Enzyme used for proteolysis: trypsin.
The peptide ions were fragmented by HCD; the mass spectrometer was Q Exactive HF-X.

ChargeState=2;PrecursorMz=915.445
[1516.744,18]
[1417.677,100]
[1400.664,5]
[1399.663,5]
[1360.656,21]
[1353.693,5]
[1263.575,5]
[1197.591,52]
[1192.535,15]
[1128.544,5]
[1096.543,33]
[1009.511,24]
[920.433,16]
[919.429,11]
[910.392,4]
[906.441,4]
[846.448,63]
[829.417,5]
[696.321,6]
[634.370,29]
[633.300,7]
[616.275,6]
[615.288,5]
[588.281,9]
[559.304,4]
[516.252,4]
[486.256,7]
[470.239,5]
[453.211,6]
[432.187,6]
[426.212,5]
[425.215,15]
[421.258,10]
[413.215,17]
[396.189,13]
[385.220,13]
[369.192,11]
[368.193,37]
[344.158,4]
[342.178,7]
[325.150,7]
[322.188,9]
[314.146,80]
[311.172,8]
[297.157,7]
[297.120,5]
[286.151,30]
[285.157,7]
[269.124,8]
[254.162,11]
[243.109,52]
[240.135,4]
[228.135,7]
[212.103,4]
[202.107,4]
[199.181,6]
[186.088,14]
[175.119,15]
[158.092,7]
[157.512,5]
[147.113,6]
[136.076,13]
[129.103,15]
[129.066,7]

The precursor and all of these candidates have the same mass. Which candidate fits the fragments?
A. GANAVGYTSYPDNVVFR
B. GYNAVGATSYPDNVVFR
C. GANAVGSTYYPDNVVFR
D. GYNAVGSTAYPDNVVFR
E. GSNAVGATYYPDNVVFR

A, i.e. GANAVGYTSYPDNVVFR.

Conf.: near certain
Peak identities: 129.066 b2; 136.076 immonium Y; 158.092 y1-NH3; 175.119 y1; 186.088 int. AN; 228.135 int. AVG; 243.109 b3; 285.157 int. NAV; 286.151 a4; 297.120 b4-NH3; 314.146 b4; 322.188 y2; 342.178 int. NAVG; 385.220 a5; 396.189 b5-NH3; 413.215 b5; 421.258 y3; 453.211 b6-NH3; 470.239 b6; 615.288 b7-H2O; 616.275 b7-NH3; 633.300 b7; 634.370 y5; 829.417 y7-NH3; 846.448 y7; 906.441 precursor-H2O 2+; 1009.511 y8; 1096.543 y9; 1197.591 y10; 1360.656 y11; 1399.663 y12-H2O; 1400.664 y12-H2O 13C; 1417.677 y12; 1516.744 y13